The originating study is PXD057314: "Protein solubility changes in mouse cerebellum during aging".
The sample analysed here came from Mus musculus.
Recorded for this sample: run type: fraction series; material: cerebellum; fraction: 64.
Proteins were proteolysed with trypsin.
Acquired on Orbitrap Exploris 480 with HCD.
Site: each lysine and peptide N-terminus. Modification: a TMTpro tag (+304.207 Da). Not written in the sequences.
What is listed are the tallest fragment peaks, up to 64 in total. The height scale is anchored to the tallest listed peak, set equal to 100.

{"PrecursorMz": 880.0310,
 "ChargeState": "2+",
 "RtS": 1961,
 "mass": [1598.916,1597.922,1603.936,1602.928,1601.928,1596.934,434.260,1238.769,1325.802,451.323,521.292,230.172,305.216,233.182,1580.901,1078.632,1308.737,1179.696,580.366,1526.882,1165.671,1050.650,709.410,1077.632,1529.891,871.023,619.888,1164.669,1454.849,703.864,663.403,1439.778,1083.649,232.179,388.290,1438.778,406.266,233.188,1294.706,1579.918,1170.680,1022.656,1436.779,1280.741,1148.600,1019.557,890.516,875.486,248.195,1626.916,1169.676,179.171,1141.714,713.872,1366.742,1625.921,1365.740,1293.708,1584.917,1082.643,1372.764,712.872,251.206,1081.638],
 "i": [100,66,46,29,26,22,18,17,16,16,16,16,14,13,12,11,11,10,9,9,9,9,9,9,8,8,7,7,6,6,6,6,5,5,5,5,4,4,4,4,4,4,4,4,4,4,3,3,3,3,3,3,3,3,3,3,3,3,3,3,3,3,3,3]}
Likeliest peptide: ESPKEEK
Certainty: 0.99
Modified residues: only the fixed ones
Cleavages seen: 6 of 6
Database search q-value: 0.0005
Source protein: Neurofilament medium polypeptide (Nefm, P08553)
Location: 644-650
Species: Mus musculus
Measured neutral mass: 1758.047 Da
Explained peaks:
305.216: whole tag
406.266: a1
434.260: b1
451.323: y1
521.292: b2
580.366: y2
619.888: y5(2+)
663.403: y6(2+)
709.410: y3
871.023: precursor-H2O(2+)
1022.656: a4
1050.650: b4
1141.714: y4
1179.696: b5
1238.769: y5
1280.741: a6
1308.737: b6
1325.802: y6